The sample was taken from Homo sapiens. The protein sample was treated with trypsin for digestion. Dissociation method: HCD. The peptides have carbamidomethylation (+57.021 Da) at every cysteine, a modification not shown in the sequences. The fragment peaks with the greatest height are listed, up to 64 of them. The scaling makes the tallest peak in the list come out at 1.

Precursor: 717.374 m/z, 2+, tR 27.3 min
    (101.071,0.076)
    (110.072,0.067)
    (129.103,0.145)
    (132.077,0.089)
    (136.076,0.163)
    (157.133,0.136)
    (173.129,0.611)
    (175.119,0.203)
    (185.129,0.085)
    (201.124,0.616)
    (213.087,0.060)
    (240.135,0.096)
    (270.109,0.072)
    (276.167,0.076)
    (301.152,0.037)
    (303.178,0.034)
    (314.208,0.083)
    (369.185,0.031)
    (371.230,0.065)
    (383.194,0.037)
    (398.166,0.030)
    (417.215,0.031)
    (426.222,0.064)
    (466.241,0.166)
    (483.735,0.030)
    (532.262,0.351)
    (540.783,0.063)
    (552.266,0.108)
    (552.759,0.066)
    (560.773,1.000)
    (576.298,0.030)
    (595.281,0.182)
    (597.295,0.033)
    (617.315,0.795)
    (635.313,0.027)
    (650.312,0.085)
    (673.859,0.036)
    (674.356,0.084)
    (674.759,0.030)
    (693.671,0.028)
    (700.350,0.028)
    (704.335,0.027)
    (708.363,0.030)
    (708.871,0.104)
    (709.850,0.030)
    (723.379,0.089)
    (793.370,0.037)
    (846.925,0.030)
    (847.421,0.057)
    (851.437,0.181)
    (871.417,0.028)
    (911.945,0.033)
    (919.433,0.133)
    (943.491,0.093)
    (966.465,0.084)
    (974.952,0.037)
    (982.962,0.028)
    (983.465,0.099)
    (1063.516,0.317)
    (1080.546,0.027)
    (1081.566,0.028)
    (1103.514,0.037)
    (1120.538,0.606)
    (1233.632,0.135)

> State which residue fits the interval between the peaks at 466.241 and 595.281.
The distance between the peaks is 129.040, which fits the residue mass of glutamate (E), 129.043.

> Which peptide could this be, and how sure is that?
1. SLIGPDQKEYQR	very strong, 99%

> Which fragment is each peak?
immonium Q: 101.071
immonium Y: 136.076
a2: 173.129
y1: 175.119
b2: 201.124
int PD: 213.087
int GPD: 270.109
y2: 303.178
b3: 314.208
b4: 371.230
int IGPD: 383.194
int GPDQ: 398.166
y6-H2O++: 417.215
y6++: 426.222
y3: 466.241
y7++: 483.735
y8++: 532.262
y9-NH3++: 552.266
y9++: 560.773
y4: 595.281
y10++: 617.315
y11++: 673.859
parent-H2O++: 708.363
y5: 723.379
y6: 851.437
y7: 966.465
y8: 1063.516
y9-NH3: 1103.514
y9: 1120.538
y10: 1233.632

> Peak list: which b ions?
b2, b3 and b4.

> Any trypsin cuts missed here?
The sequence shows 1: after K8.

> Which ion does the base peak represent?
Assignment for m/z 560.773: y9++, i.e. the last 9 residues (GPDQKEYQR), charge 2+.

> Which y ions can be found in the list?
y1, y2, y3, y4, y5, y6, y7, y8, y9, y10 and y11.